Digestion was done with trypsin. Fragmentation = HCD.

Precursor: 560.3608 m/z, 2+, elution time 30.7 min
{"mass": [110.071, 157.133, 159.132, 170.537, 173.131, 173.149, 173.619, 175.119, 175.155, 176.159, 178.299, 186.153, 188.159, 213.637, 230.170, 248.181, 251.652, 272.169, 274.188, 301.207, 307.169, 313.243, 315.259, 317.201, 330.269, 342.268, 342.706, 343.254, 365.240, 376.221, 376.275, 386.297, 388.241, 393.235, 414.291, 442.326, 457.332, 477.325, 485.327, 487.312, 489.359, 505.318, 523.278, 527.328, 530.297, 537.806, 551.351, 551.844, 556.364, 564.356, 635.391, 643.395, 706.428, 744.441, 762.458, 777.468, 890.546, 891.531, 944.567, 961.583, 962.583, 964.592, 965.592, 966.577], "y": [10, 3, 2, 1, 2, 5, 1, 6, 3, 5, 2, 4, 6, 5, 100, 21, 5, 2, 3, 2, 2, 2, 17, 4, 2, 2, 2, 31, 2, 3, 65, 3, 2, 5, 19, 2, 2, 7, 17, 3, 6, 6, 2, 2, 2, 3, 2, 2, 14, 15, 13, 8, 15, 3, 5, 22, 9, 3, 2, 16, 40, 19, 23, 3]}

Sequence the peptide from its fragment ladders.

The precursor ion (m/z 560.3608, charge 2+) has a neutral mass of 1118.707 Da.

From a start of water plus a proton (19.018), the y ions read from the C-terminal end:
y1 376.275: +357.257 = K(+229.16)
y2 477.325: +101.050 = T
y3 564.356: +87.031 = S
y4 635.391: +71.035 = A
y5 706.428: +71.037 = A
y6 777.468: +71.040 = A
Step from the last y ion to MH+: 342.25 = L/I with the terminal +229.16

In the b series, reading runs from the N-terminus and begins at a proton (1.007):
b1 343.254: +342.247 = L/I with the terminal +229.16
b2 414.291: +71.037 = A
b3 485.327: +71.036 = A
b4 556.364: +71.037 = A
b5 643.395: +87.031 = S
b6 744.441: +101.046 = T
Mass difference, last b ion to MH+ minus H2O: 357.26 = K(+229.16)

So the match is (tmt)-LAAASTK(tmt), and its mass works out to 1118.707 Da. The mass differences alone cannot distinguish L from I.

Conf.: 95%
Alternatives: (tmt)-IAAASTK(tmt), 5%
Peak annotations, assuming the first: 230.170 [whole tag]; 315.259 [a1]; 343.254 [b1]; 376.275 [y1]; 386.297 [a2]; 414.291 [b2]; 457.332 [a3]; 477.325 [y2]; 485.327 [b3]; 551.351 [prec-H2O^2+]; 551.844 [prec-NH3^2+]; 556.364 [b4]; 564.356 [y3]; 635.391 [y4]; 643.395 [b5]; 706.428 [y5]; 744.441 [b6]; 777.468 [y6]